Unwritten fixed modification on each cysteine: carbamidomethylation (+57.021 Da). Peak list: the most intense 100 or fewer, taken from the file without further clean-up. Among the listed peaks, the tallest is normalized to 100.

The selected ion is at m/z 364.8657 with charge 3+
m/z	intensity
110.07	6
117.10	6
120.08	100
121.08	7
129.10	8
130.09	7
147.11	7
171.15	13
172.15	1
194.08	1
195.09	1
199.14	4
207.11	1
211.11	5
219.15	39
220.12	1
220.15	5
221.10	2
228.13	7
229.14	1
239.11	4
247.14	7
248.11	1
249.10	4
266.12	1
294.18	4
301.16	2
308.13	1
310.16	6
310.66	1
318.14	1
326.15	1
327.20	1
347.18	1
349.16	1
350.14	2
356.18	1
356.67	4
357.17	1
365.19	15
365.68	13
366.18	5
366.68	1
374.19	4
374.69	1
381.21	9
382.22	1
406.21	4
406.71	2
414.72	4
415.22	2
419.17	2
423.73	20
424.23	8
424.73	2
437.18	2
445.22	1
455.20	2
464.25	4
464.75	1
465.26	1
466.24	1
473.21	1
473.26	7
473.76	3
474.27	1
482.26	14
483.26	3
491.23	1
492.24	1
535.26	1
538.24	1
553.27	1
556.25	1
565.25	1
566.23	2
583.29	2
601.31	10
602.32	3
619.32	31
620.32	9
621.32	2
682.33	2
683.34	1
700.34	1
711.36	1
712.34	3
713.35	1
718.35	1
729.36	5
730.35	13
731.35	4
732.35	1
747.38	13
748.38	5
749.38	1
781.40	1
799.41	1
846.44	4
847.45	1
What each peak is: 110.07 immonium H, 120.08 immonium F, 121.08 immonium F M+1, 129.10 y(1)-H2O, 130.09 y(1)-NH3, 147.11 y(1), 171.15 VV-CO internal, 172.15 VV-CO internal M+1, 199.14 VV internal, 219.15 a(2), 220.15 a(2) M+1, 221.10 HT-H2O internal, 228.13 VQ internal, 229.14 VQ internal M+1, 239.11 HT internal, 247.14 b(2), 266.12 QH internal, 294.18 y(2), 301.16 y(5)-H2O^2+, 308.13 HTS-H2O internal, 310.16 y(5)^2+, 310.66 y(5)^2+ M+1, 326.15 HTS internal, 327.20 VVQ internal, 374.19 y(6)^2+, 374.69 y(6)^2+ M+1, 381.21 y(3), 382.22 y(3) M+1, 414.72 y(7)-H2O^2+, 415.22 y(7)-H2O^2+ M+1, 423.73 y(7)^2+, 424.23 y(7)^2+ M+1, 424.73 y(7)^2+ M+2, 464.25 y(4)-H2O, 465.26 y(4)-H2O M+1, 466.24 VQHT internal, 473.21 HTSF internal, 473.26 y(8)^2+, 473.76 y(8)^2+ M+1, 474.27 y(8)^2+ M+2, 482.26 y(4), 483.26 y(4) M+1, 601.31 y(5)-H2O, 602.32 y(5)-H2O M+1, 619.32 y(5), 620.32 y(5) M+1, 621.32 y(5) M+2, 729.36 y(6)-H2O, 730.35 y(6)-NH3, 731.35 y(6)-NH3 M+1, 732.35 y(6)-NH3 M+2, 747.38 y(6), 748.38 y(6) M+1, 749.38 y(6) M+2, 781.40 b(7)-H2O, 799.41 b(7), 846.44 y(7), 847.45 y(7) M+1
Peptide call: FVVQHTSFK - near certain, 99%
Matched intensity: 81%; Cleavages seen: 8 of 8; Protein: Sulfotransferase 1A1 (SULT1A1, P50225); Location: 222-230; Taxon: Homo sapiens; Precursor neutral mass: 1091.575 Da

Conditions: Sample species: Homo sapiens. Precursors were fragmented using HCD.